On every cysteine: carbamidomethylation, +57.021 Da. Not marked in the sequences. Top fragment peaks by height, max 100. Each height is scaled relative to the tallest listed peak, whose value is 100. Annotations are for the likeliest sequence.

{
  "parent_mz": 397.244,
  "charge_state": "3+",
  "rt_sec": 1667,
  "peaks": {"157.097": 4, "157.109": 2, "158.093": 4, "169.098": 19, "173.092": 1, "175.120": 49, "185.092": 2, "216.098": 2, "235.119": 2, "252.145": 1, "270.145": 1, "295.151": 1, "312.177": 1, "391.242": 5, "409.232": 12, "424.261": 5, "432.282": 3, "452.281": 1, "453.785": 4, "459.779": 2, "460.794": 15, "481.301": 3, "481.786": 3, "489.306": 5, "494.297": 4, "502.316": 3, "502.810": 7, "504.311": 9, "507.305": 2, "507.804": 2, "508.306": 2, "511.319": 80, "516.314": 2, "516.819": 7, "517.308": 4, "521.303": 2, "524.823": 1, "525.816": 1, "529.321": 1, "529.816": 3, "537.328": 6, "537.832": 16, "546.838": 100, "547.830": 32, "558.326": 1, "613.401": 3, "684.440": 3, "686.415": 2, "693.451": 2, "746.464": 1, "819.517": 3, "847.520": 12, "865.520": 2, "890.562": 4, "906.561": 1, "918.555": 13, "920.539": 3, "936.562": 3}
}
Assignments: none made
Suggested sequence: none found
Measured neutral mass: 1188.710 Da

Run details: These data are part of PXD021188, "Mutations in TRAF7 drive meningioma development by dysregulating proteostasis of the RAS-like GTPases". The sample derives from Homo sapiens. Conditions of this sample: material: primary meningeal cells; extract: tryptic digest, total proteome. Proteins were proteolysed with trypsin. The data come from Q Exactive HF.